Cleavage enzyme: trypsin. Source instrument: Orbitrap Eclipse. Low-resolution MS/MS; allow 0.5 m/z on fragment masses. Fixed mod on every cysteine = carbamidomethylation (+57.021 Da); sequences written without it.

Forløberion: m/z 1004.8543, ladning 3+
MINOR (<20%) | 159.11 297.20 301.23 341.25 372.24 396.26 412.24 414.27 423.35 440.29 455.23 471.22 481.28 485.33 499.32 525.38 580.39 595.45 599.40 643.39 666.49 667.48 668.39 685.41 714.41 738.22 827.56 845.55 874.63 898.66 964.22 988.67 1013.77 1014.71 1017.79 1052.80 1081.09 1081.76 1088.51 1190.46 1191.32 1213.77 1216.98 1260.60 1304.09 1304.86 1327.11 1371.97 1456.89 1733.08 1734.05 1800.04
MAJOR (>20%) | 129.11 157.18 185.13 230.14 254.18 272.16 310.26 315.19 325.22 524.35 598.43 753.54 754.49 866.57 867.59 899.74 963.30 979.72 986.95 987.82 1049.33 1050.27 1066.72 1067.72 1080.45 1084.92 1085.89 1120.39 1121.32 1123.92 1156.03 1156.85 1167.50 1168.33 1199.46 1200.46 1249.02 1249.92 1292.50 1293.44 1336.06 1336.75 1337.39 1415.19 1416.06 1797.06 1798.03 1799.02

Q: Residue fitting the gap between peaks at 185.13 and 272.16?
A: Gap of 87.03 observed, consistent with residue mass 87.03 for serine (S).

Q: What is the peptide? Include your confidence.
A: LASASSVSAAAATKPEDELM(ox)SLLSAATIYK (confident, 99%)

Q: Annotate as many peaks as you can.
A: 1199.46: y23++; 753.54: y7; 1120.39: y21++; 1292.50: y25++; 866.57: y8; 185.13: b2; 1798.03: y16 iso1; 310.26: y2; 1156.03: y22++; 1084.92: y20++; 1336.06: y26++; 1066.72: y10; 129.11: y1-H2O; 1049.33: y19++; 963.30: y17++; 254.18: b3-H2O; 1797.06: y16; 157.18: a2; 272.16: b3; 979.72: y9; 1249.02: y24++; 325.22: b4-H2O; 598.43: b7-H2O; 524.35: y4; 754.49: y7 iso1; 1067.72: y10 iso1; 1213.77: y11; 666.49: y6; 1088.51: b13; 1017.79: b21++; 595.45: y5; 412.24: b5-H2O; 423.35: y3; 499.32: b6-H2O; 1013.77: y18++; 845.55: b10; 685.41: b8-H2O

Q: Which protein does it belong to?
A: Uncharacterized protein (TGME49_225690, S8G5U5), residues 1156 to 1185.

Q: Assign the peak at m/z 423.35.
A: It is y3 at m/z 423.35: the last 3 residues (IYK), charge 1+.

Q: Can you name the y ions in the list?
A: y2, y3, y4, y5, y6, y7, y8, y9, y10, y11, y16, y17, y18, y19, y20, y21, y22, y23, y24, y25 and y26.

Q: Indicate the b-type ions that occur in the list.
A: b2, b3, b10, b13 and b21.